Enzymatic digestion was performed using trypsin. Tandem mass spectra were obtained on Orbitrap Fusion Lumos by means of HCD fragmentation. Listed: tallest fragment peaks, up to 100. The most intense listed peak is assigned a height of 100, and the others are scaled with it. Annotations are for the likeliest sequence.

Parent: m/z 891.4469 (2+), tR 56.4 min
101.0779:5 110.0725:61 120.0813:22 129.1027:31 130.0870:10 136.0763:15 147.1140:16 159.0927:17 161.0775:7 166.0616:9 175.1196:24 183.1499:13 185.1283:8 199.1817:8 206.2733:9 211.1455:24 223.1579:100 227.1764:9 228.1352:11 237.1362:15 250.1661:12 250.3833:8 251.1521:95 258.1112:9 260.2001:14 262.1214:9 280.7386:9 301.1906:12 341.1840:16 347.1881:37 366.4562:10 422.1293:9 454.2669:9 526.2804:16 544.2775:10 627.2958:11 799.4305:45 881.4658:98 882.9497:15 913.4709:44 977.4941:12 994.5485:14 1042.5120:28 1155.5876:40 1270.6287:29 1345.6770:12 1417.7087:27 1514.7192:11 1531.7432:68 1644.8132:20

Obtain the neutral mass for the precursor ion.
1780.879 Da [(m/z − 1.00728) × 2].

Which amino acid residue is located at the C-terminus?
Arginine [R].

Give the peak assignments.
y_1 +R at 175.1196, y_6 at 799.4305, y_7 +N at 913.4709, y_8 +E at 1042.5120, y_9 +I at 1155.5876, y_10 +D at 1270.6287, y_11 +F at 1417.7087, y_12 +N at 1531.7432, y_13 +L at 1644.8132, b_2 +HL at 251.1521, b_5 +NFD at 627.2958, y_12-17 at 1514.7192, b_3-18 at 347.1881, a_2 at 223.1579, prec-17^2+ at 882.9497, int. LN at 228.1352, int. NF at 262.1214, immonium H at 110.0725, immonium F at 120.0813, immonium W at 159.0927

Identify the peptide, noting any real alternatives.
HLNFDIENPNWINR, almost certain

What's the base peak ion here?
The ion at m/z 223.1579 is a_2, corresponding to the first 2 residues (HL), charge 1+, minus CO.

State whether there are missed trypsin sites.
None were missed.

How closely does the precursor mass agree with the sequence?
Calc. m/z 891.4395, error +8.3 ppm.

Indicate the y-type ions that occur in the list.
y1, y6, y7, y8, y9, y10, y11, y12 and y13.